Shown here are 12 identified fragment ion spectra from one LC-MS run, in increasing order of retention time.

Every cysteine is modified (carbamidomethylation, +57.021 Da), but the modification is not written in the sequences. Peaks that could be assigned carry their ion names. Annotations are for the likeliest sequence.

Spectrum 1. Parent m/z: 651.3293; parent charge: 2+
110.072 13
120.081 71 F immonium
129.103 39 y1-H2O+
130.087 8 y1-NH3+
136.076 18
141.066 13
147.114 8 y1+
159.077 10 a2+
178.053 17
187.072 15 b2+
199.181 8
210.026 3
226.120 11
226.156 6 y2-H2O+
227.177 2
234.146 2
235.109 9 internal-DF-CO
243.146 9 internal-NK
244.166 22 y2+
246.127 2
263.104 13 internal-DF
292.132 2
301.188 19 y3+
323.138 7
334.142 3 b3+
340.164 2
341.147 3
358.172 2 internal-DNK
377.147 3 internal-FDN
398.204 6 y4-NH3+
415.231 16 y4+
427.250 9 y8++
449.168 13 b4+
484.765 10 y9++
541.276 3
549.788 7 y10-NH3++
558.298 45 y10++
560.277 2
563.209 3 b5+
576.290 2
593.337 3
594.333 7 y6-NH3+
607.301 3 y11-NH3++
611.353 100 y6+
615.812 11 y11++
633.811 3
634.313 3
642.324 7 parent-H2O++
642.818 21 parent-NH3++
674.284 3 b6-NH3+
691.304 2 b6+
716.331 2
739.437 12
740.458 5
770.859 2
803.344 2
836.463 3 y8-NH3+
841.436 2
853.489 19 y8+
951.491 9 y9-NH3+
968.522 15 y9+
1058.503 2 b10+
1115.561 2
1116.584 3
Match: ADFDNKPVNGPK [near certain]
Protein: Methylcytosine dioxygenase TET1 (TET1, Q8NFU7) | Protein positions: 657-668 | Observed mass: 1300.644 Da

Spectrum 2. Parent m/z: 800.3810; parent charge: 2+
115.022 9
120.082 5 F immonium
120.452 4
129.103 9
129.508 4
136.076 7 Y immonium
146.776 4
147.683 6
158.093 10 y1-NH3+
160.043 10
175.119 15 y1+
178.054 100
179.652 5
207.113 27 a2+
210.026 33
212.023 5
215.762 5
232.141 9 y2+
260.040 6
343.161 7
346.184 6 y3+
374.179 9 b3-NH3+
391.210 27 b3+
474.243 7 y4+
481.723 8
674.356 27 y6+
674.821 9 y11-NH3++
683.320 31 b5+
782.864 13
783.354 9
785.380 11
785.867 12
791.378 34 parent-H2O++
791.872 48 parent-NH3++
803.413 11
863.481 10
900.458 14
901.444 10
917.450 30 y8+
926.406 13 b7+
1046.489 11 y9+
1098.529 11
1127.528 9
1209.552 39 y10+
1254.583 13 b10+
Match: SFRYENESLQNGR [near certain]
Protein: Proliferation marker protein Ki-67 (MKI67, P46013) | Protein positions: 94-106 | Observed mass: 1598.747 Da

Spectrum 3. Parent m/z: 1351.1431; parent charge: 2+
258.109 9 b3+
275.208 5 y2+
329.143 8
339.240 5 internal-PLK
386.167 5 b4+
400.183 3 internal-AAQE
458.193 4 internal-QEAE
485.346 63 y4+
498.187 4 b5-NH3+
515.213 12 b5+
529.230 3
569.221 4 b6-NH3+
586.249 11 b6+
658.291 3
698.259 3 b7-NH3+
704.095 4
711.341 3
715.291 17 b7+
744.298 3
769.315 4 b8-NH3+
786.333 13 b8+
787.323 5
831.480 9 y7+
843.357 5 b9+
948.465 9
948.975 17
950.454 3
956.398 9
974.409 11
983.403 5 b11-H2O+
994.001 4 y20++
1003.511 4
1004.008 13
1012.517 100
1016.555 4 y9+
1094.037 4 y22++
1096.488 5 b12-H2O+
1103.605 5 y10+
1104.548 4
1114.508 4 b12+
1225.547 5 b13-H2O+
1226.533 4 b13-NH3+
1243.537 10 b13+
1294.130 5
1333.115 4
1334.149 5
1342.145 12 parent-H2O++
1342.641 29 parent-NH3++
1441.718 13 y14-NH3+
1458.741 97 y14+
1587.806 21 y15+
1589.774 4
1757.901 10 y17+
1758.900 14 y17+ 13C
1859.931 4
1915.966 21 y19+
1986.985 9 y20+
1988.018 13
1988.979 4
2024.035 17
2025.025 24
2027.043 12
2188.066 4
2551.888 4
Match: DAAQEAEAGTGLEPGSNSGQCSVPLKK [near certain]
Protein: Aprataxin (APTX, Q7Z2E3) | Protein positions: 141-167 | Observed mass: 2700.272 Da

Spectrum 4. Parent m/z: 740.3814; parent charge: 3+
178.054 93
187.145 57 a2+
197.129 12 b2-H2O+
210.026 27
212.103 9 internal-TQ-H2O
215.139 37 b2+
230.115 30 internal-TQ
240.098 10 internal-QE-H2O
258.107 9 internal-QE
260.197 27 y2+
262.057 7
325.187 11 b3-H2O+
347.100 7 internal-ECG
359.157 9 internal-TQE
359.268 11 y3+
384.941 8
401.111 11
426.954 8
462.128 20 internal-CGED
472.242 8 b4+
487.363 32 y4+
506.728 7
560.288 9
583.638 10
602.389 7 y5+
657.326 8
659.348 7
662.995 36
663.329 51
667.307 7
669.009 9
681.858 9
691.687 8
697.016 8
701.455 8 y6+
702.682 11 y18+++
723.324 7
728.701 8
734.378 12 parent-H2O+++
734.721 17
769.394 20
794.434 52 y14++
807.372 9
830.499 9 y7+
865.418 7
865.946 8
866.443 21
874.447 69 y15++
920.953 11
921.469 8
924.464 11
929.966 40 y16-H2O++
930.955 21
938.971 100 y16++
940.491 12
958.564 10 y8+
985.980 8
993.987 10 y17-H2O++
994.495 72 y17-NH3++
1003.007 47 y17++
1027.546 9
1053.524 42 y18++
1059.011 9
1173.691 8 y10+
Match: LTQECGEDLSKQEVDKVLK [near certain]
Protein: DNA-directed RNA polymerase III subunit RPC5 (POLR3E, Q9NVU0) | Protein positions: 672-690 | Observed mass: 2218.122 Da

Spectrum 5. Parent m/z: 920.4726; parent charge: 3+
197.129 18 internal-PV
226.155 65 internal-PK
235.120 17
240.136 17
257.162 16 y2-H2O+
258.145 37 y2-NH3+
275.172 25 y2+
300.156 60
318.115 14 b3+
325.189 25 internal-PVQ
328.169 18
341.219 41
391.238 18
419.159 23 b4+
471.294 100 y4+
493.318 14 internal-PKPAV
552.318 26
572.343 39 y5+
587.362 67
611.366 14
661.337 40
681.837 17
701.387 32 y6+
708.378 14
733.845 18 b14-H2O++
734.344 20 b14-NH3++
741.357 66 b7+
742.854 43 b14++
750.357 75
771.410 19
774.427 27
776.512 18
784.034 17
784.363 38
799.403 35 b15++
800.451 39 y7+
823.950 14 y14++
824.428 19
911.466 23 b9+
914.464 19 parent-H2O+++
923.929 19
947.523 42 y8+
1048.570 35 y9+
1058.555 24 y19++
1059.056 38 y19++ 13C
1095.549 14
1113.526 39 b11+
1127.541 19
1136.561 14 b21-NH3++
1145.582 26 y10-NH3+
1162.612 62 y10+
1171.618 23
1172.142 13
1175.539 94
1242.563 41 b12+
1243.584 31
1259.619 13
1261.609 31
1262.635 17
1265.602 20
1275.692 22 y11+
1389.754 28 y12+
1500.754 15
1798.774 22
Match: AMDTPKPAVSDEKNINTFVETPVQK [near certain]
Protein: Proliferation marker protein Ki-67 (MKI67, P46013) | Protein positions: 2386-2410 | Observed mass: 2758.396 Da

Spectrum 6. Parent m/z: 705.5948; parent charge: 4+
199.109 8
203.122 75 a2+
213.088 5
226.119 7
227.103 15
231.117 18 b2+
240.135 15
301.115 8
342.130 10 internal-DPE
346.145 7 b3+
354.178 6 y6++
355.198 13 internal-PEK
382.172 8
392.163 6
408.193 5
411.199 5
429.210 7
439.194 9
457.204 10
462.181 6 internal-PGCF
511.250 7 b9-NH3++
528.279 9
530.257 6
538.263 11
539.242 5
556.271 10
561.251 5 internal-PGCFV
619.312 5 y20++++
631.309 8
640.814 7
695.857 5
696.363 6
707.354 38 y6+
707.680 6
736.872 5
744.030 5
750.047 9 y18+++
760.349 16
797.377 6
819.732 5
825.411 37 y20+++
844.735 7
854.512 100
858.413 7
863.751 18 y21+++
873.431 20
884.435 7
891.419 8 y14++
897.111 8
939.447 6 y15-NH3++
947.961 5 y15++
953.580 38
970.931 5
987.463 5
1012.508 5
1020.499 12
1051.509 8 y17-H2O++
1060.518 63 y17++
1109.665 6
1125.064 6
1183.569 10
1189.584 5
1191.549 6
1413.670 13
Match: MVDPEKPQLGM(+15.99)IDRWYHPGCFVK [very likely]
Protein: Poly [ADP-ribose] polymerase 1 (PARP1, P09874) | Protein positions: 143-165 | Observed mass: 2818.350 Da
Likely interfering peptide: MPYFIETPEER [z=2] - b3+ 392.163, y4+ 530.257, y5+ 631.309, y6+ 760.349, y7+ 873.431, y8+ 1020.499, y9+ 1183.569

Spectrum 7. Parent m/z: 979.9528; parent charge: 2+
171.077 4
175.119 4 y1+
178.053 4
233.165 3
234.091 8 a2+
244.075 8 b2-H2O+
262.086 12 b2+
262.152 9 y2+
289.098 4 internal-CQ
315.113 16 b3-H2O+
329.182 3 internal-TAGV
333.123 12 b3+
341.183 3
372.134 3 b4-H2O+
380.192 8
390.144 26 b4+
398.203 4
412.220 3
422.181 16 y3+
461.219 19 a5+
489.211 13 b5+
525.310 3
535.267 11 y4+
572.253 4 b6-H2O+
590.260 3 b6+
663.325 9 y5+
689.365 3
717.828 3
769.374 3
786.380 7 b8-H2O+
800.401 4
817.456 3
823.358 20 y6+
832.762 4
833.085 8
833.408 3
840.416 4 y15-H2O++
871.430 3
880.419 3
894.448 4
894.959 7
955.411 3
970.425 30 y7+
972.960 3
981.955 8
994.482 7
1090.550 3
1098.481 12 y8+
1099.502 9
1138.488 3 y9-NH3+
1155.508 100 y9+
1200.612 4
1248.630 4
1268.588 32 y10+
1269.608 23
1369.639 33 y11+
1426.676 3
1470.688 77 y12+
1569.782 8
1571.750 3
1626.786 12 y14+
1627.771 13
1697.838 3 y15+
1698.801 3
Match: CTAGVTTLGQFCQLCSR [near certain]
Protein: DNA-binding protein SMUBP-2 (IGHMBP2, P38935) | Protein positions: 902-918 | Observed mass: 1957.891 Da

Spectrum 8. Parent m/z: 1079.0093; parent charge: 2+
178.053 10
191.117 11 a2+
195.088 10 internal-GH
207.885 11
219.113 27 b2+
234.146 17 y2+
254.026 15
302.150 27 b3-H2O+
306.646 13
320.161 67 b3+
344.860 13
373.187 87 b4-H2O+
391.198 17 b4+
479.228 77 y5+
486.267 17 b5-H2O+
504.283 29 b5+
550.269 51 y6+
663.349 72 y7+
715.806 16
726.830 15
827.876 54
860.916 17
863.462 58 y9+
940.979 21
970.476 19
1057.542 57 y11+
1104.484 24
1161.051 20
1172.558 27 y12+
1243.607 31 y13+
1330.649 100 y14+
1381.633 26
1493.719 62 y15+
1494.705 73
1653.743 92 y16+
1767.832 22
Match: AFTALCYSADGHSILAGGMSK [near certain]
Protein: Periodic tryptophan protein 2 homolog (PWP2, Q15269) | Protein positions: 607-627 | Observed mass: 2156.004 Da

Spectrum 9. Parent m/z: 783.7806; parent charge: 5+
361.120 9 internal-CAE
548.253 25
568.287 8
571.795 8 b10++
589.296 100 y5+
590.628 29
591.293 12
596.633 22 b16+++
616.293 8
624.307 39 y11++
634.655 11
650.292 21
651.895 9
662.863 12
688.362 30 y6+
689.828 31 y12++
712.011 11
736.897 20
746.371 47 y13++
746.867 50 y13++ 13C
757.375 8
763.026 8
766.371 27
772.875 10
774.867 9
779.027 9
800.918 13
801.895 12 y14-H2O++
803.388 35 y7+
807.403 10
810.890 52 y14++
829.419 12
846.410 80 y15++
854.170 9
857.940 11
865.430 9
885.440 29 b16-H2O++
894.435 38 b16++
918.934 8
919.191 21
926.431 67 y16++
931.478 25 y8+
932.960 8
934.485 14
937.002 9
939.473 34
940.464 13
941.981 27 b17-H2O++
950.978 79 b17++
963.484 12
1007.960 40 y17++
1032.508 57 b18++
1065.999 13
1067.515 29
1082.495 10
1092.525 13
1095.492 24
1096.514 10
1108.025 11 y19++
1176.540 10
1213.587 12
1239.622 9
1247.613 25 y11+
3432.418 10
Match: DKFDGRPTKPPPNSYSLYCAELMANMKDVPSTER [very likely]
Protein: Nucleolar transcription factor 1 (UBTF, P17480) | Protein positions: 291-324 | Observed mass: 3913.867 Da

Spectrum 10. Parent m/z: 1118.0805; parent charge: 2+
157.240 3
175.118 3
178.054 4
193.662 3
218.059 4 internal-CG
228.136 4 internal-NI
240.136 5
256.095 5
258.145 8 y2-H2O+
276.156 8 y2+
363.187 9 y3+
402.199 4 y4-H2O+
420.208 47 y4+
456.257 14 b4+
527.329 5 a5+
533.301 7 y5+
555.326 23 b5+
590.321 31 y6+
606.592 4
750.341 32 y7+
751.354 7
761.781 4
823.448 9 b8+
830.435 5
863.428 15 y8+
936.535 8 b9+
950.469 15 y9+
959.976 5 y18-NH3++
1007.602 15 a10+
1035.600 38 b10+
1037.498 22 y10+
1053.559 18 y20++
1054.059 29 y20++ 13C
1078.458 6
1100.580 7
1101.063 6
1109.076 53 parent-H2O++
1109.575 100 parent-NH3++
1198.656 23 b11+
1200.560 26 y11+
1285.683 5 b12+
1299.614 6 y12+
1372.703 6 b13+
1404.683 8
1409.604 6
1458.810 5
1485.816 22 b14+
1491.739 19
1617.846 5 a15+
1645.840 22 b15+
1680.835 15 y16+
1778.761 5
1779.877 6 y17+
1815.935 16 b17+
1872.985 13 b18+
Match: EGLRVPGNIVYSSLCGLGSEK [near certain]
Protein: BCL-6 corepressor (BCOR, Q6W2J9) | Protein positions: 80-100 | Observed mass: 2234.146 Da

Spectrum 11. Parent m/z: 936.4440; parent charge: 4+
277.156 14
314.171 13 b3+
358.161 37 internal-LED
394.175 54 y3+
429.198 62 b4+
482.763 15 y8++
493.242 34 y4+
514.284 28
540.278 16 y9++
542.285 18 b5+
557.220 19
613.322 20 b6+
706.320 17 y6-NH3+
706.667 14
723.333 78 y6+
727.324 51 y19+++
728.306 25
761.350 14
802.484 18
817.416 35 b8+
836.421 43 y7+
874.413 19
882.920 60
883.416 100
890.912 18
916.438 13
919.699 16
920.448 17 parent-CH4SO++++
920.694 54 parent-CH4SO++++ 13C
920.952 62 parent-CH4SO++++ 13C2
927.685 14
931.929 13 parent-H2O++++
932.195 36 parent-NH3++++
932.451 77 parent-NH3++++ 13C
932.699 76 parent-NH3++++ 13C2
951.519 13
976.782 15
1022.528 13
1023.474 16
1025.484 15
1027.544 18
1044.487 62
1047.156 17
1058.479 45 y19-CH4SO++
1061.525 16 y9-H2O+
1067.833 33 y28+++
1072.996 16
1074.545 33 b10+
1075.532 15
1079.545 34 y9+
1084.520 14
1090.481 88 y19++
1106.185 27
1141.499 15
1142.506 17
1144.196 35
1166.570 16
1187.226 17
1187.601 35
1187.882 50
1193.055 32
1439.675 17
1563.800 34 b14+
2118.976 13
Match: ALEDLAGFKELFQTPGHTEESM(+15.99)TDDKITEVSCK [very likely]
Protein: Proliferation marker protein Ki-67 (MKI67, P46013) | Protein positions: 1950-1982 | Observed mass: 3741.747 Da

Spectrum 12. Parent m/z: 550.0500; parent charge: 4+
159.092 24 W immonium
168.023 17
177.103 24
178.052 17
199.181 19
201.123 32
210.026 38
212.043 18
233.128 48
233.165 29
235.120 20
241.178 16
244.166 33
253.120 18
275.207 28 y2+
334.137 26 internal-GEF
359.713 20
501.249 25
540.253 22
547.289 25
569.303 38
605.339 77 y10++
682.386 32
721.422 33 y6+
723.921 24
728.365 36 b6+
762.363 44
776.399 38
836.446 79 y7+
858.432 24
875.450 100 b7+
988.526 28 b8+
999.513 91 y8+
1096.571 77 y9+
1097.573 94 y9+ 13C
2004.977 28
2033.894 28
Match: INKGWEFILPYDGEFIKK [very likely]
Protein: DNA-directed RNA polymerase III subunit RPC5 (POLR3E, Q9NVU0) | Protein positions: 394-411 | Observed mass: 2196.171 Da

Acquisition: Organism of origin: Homo sapiens. The sample: treatment: SP1 motif DNA; method: label-free; reduction/alkylation: DTT and iodoacetamide. Proteins were proteolysed with trypsin. The spectra were recorded with HCD fragmentation.